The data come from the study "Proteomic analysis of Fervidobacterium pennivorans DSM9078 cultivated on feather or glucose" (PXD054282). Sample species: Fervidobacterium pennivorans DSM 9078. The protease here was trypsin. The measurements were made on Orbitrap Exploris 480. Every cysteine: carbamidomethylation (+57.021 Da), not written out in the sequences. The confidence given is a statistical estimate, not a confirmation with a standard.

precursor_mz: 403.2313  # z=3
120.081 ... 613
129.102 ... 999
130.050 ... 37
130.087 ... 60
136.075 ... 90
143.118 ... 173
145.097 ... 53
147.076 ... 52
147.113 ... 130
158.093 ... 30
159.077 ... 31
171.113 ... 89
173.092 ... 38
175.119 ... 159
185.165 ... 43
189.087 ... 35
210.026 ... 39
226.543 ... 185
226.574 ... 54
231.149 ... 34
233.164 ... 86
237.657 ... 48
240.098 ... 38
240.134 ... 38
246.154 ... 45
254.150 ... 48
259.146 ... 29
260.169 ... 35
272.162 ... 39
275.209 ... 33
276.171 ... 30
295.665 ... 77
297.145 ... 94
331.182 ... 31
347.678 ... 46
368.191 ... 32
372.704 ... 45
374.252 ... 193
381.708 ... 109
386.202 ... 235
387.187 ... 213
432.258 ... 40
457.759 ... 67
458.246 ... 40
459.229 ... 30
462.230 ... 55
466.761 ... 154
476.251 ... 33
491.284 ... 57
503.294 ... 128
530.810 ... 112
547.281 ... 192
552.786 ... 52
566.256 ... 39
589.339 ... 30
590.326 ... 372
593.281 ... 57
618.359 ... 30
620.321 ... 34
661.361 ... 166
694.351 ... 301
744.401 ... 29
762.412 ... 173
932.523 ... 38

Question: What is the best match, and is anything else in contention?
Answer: FKGLTASEARK
Reliability: 99%

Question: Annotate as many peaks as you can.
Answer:
147.113: y1
374.252: y3
503.294: y4
590.326: y5
295.665: y5^2+
661.361: y6
331.182: y6^2+
762.412: y7
381.708: y7^2+
932.523: y9
466.761: y9^2+
530.810: y10^2+
276.171: b2
618.359: b6
129.102: y1-18
130.087: y1-17
744.401: y7-18
372.704: y7-18^2+
457.759: y9-18^2+
458.246: y9-17^2+
259.146: b2-17
158.093: b3-18^2+
254.150: int GLT-18
272.162: int GLT
120.081: imm. F

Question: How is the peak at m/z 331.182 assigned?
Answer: m/z 331.182, ion y6^2+, the last 6 residues (ASEARK), charge 2+.

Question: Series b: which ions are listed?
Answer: b2 and b6.

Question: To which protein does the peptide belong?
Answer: Valine--tRNA ligase (valS, H9UBI1), residues 307 to 317.